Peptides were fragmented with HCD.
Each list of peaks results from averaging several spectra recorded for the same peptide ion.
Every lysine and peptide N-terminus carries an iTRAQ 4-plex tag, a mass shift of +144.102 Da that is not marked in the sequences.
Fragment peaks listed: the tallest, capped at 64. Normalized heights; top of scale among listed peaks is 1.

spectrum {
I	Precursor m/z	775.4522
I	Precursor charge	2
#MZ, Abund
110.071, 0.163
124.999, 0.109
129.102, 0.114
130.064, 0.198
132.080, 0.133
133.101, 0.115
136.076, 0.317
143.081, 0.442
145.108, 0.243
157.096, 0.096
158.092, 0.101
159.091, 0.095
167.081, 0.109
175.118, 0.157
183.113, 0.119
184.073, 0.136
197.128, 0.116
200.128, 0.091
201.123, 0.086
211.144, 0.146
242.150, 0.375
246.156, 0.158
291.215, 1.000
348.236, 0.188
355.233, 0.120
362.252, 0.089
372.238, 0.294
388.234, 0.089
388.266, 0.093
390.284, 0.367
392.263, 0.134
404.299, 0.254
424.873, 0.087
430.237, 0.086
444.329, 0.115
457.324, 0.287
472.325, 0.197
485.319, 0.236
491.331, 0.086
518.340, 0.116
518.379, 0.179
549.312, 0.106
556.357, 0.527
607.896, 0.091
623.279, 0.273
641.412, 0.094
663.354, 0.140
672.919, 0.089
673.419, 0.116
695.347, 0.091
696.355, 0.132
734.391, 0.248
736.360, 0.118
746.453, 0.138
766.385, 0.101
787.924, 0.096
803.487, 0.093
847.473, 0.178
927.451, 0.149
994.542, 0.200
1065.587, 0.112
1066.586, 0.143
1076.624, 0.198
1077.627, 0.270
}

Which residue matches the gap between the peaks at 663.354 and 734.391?
Here the gap is 71.037, a match for alanine (A) with its residue mass of 71.037.

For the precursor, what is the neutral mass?
It comes to 1548.890 Da, via (m/z − 1.00728) × 2.

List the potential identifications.
* LNLAFIANLFNR - very strong, 99%

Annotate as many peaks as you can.
175.118 [y1 +R], 549.312 [y4 +LFN], 663.354 [y5 +N], 734.391 [y6 +A], 847.473 [y7 +I], 994.542 [y8 +F], 1065.587 [y9 +A], 372.238 [b2 +LN], 485.319 [b3 +L], 556.357 [b4 +A], 158.092 [y1-17], 457.324 [a3], 145.108 [whole tag], 1066.586 [y9 iso1]

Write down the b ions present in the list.
b2, b3 and b4.